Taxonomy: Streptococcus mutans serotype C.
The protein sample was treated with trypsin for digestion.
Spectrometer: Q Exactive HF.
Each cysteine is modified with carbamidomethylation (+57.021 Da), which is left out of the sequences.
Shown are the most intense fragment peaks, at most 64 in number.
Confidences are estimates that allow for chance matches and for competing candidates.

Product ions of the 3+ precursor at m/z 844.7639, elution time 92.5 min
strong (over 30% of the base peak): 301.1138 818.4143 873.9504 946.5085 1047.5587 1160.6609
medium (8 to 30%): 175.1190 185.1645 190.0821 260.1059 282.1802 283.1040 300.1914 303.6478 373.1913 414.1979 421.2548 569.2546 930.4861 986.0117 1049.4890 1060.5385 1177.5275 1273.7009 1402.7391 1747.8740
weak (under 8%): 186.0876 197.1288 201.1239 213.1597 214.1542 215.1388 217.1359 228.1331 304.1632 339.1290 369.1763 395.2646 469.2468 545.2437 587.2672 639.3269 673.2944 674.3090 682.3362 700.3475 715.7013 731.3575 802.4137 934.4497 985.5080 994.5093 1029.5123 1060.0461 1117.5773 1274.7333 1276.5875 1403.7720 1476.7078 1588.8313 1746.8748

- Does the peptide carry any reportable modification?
  No, there is none to report.

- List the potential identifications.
  * DGQIMQIGTGEEILTKPANDFVR	secure

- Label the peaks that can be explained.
  175.1190,y1
186.0876,internal GQ
197.1288,internal LT-H2O
215.1388,internal LT
260.1059,internal MQ
283.1040,b3-H2O
301.1138,b3
373.1913,internal QIM
414.1979,b4
421.2548,y3
545.2437,b5
673.2944,b6
818.4143,y7
873.9504,y16 2+
930.4861,y17 2+
946.5085,y8
985.5080,y18-H2O 2+
986.0117,y18-NH3 2+
1047.5587,y9
1060.0461,y19 2+
1588.8313,y14

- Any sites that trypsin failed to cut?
  Count: 0.

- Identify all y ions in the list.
  y1, y3, y7, y8, y9, y14, y16, y17 and y19.